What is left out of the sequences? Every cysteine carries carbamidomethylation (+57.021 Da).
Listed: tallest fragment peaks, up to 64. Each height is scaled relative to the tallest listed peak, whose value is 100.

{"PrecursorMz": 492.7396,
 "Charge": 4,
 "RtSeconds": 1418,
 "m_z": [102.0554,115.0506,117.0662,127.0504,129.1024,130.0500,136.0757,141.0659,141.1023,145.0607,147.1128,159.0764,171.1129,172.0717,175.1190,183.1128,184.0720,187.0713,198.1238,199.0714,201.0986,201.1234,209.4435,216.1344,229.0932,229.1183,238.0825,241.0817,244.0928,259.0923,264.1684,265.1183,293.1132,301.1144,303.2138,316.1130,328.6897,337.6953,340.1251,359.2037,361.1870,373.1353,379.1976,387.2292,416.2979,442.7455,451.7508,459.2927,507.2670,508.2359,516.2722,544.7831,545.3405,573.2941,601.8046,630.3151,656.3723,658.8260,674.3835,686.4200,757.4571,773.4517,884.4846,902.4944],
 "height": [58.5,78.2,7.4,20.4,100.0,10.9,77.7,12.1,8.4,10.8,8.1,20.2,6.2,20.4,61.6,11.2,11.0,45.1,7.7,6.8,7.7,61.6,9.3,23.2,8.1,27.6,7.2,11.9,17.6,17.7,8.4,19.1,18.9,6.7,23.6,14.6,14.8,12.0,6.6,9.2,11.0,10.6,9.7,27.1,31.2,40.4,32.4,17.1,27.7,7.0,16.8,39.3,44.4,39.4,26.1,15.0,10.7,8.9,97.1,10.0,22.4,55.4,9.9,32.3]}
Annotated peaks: 674.3835 -> y(5) | 115.0506 -> internal GG | 136.0757 -> Imm-Y | 175.1190 -> y(1) | 201.1234 -> internal EV-CO | 102.0554 -> Imm-E | 773.4517 -> y(6) | 187.0713 -> internal GE | 545.3405 -> y(4) | 442.7455 -> y(7)-H2O(2+) | 573.2941 -> y(10)(2+) | 544.7831 -> y(9)(2+) | 451.7508 -> y(7)(2+) | 902.4944 -> y(7) | 416.2979 -> y(3) | 507.2670 -> y(8)-H2O(2+) | 229.1183 -> internal EV | 387.2292 -> y(6)(2+) | 601.8046 -> y(11)(2+) | 303.2138 -> y(2) | 216.1344 -> b(2) | 127.0504 -> internal SG-H2O | 172.0717 -> internal GGG | 159.0764 -> internal GE-CO | 265.1183 -> internal YE-CO | 293.1132 -> internal YE | 259.0923 -> internal EE | 244.0928 -> internal GGE | 516.2722 -> y(8)(2+) | 630.3151 -> y(12)(2+) | 328.6897 -> y(5)-H2O(2+) | 316.1130 -> internal GEE | 337.6953 -> y(5)(2+) | 241.0817 -> internal EE-H2O | 361.1870 -> b(3)-H2O | 145.0607 -> internal SG | 656.3723 -> y(5)-H2O | 373.1353 -> internal GGEE | 884.4846 -> y(7)-H2O | 379.1976 -> b(3) | 658.8260 -> y(13)(2+) | 264.1684 -> y(4)-H2O(2+) | 229.0932 -> internal GGGG | 198.1238 -> b(2)-H2O | 117.0662 -> internal SG-CO | 508.2359 -> b(4) | 301.1144 -> internal GGGE
Candidates: {"SKYESGGGGGGEEVEELKR": "very high"}
Modifications: none | Elemental formula: C81H130N24O33 | Calculated mass: 1966.9232 Da | Share of listed intensity explained: 83% | Bonds covered: 16 of 18 | Measured neutral mass: 1966.929 Da

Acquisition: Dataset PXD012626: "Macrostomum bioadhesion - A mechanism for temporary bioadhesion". Organism: Macrostomum lignano. Conditions of this sample: strain: DV1. Protein digestion was performed with trypsin. The spectra come from Q Exactive, and fragmentation was by HCD.